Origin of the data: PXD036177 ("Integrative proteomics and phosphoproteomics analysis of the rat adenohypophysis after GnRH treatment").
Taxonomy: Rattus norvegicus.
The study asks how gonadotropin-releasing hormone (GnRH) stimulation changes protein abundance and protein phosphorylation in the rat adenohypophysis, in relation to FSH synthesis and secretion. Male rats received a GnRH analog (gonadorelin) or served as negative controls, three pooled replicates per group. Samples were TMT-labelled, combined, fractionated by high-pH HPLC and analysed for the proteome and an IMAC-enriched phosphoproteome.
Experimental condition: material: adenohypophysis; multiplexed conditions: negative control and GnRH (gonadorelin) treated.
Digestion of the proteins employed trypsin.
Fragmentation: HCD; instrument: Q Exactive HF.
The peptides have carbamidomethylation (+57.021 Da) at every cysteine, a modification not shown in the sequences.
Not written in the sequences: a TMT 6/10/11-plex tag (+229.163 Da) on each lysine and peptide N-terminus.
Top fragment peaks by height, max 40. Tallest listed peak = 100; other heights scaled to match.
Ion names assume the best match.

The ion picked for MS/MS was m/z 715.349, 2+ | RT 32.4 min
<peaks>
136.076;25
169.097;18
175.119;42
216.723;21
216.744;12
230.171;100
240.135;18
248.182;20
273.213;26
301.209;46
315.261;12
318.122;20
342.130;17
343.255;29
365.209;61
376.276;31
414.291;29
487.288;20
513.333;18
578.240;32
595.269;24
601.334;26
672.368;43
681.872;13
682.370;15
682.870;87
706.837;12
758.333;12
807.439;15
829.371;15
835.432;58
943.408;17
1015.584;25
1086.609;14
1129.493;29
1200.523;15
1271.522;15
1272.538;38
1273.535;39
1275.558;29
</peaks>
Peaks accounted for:
mz,ion
175.119,y1
595.269,y4
758.333,y5
829.371,y6
943.408,y7
1129.493,y8
301.209,b1
487.288,b2
601.334,b3
672.368,b4
835.432,b5
318.122,y2-NH3
578.240,y4-NH3
273.213,a1
807.439,a5
706.837,prec-NH3^2
136.076,Imm-Y
230.171,whole tag
Assignment: AWNAYPYCR
Estimated probability: 99%
Other contenders: nothing close
Mods: only the fixed ones; Formula: C63[13C]4H93N16[15N]O16S; Calculated mass: 1428.6811 Da; Intensity explained: 49%; Cleavages seen: 6 of 8; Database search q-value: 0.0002; Measured neutral mass: 1428.683 Da; Residues whose order the peaks leave open: P6-C8